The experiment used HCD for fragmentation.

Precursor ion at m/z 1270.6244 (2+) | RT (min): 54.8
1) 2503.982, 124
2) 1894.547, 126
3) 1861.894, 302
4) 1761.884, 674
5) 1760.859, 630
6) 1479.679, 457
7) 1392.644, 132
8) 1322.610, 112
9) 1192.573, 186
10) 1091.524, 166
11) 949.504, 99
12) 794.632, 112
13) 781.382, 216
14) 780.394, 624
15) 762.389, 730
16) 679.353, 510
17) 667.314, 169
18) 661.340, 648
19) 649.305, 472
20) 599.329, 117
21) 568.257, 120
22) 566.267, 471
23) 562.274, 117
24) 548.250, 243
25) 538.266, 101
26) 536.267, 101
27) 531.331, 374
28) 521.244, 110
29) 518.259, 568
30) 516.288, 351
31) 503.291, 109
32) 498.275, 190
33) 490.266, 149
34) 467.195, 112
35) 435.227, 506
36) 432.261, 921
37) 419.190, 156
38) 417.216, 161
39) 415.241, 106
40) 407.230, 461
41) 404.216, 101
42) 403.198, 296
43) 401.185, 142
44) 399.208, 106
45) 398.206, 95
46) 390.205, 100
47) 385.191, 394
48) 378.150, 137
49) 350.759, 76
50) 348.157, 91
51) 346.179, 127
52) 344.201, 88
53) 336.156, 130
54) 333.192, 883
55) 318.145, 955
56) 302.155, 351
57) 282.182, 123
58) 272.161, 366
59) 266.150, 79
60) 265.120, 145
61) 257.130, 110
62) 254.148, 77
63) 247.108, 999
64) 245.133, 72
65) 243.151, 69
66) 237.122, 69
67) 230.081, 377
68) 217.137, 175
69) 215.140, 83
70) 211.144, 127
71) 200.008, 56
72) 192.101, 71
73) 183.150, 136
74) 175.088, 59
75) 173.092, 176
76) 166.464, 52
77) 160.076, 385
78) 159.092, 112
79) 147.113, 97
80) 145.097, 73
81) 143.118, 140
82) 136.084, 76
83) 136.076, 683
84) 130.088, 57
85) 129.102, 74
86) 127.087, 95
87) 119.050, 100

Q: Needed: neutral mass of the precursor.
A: Computed: 2539.234 Da. Method: (m/z − 1.00728) × 2.

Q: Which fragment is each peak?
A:
- 129.102: y1-H2O
- 130.088: y1-NH3
- 136.076: imm. Y
- 145.097: TA-CO internal
- 147.113: y1
- 159.092: imm. W
- 173.092: TA internal
- 183.150: PL-CO internal
- 211.144: PL internal
- 215.140: IT internal
- 217.137: MI-CO internal
- 237.122: a2
- 245.133: MI internal
- 247.108: b2-H2O
- 254.148: TAV-H2O internal
- 265.120: b2
- 272.161: TAV internal
- 282.182: PLA internal
- 302.155: AVM internal
- 318.145: b3-H2O
- 333.192: y2
- 336.156: b3
- 344.201: VMI internal
- 346.179: MIT internal
- 407.230: a4
- 415.241: y3-NH3
- 417.216: b4-H2O
- 432.261: y3
- 435.227: b4
- 531.331: y4
- 548.250: b5-H2O
- 566.267: b5
- 661.340: b6-H2O
- 679.353: b6
- 762.389: b7-H2O
- 780.394: b7
- 1091.524: y9
- 1192.573: y10
- 1392.644: y12
- 1479.679: y13
- 1760.859: y16
- 1861.894: y17

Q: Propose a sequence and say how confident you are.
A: YTAVMITPLASAETNEDMAVVWK (confidence 0.99)

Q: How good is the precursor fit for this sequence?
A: From the calculated m/z, 1270.6242, an error of +0.2 ppm follows.

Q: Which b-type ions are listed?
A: b2, b3, b4, b5, b6 and b7.